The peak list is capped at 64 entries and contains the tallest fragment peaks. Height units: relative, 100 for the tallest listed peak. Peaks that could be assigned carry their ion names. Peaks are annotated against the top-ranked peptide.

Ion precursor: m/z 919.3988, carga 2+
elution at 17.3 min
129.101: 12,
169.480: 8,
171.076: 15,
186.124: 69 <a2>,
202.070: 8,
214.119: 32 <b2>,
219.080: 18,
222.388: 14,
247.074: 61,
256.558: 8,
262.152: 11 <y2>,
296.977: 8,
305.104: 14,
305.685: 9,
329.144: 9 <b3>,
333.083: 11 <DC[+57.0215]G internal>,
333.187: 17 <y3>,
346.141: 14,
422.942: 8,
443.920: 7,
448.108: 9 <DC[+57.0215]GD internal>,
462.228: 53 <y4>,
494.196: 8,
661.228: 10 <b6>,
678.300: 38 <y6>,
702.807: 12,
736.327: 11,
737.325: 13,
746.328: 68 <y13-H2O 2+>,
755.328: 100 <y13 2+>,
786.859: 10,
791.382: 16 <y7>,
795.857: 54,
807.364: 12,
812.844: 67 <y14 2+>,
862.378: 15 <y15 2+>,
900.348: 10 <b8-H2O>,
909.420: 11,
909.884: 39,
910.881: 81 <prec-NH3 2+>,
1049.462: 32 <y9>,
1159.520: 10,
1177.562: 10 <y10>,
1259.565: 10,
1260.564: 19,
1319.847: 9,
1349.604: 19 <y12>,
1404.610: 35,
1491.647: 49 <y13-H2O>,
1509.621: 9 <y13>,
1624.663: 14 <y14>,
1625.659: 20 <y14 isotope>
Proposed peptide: NVDC[+57.0215]GDKEEITDEASR
Probability: 0.99
Elemental formula: C71H116N22O33S
Calculated mass: 1836.7796 Da
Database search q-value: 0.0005
Taxon: Psylliodes chrysocephalus
Observed mass: 1836.783 Da

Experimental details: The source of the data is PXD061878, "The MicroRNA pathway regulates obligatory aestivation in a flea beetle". Species: Psylliodes chrysocephalus. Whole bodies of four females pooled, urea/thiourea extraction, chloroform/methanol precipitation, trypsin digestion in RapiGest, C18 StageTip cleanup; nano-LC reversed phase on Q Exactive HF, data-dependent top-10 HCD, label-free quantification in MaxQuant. Experimental condition: material: whole body, adult females (pool of 4). Protease: trypsin. The fragments were produced by HCD.